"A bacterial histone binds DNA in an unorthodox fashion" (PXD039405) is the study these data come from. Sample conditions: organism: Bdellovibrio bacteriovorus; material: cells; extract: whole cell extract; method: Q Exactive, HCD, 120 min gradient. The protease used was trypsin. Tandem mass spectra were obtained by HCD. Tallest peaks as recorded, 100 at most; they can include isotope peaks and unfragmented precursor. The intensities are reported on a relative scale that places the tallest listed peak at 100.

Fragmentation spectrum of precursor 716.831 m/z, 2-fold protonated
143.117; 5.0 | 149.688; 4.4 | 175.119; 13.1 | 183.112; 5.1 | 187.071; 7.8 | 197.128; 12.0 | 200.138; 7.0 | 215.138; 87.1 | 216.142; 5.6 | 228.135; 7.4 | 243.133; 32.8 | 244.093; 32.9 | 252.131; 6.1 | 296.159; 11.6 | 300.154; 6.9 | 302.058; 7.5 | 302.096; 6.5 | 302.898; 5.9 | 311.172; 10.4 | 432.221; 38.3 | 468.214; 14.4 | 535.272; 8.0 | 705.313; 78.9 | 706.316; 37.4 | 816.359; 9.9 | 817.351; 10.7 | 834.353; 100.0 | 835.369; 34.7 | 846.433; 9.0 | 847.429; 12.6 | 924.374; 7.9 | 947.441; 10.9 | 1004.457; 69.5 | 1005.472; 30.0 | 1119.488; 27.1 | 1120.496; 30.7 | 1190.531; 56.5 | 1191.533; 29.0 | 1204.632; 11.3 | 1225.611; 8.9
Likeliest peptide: ELADGLEGTDQER
Reliability: 99%
Lower-ranked matches: none
Monoisotopic mass: 1431.6478 Da
Share of listed intensity explained: 77%
Backbone bonds with an ion: 8 of 12
Neutral mass: 1431.647 Da
Fragment assignments: [(834.353, "y7"), (215.138, "a2"), (705.313, "y6"), (1004.457, "y9"), (1190.531, "y11"), (432.221, "y3"), (706.316, "y6 isotope"), (244.093, "DQ internal"), (243.133, "b2"), (1120.496, "y10 isotope"), (1191.533, "y11 isotope"), (1119.488, "y10"), (468.214, "b5-H2O"), (175.119, "y1"), (296.159, "b3-H2O"), (947.441, "y8"), (816.359, "y7-H2O"), (187.071, "AD internal"), (300.154, "LAD internal"), (216.142, "a2 isotope")]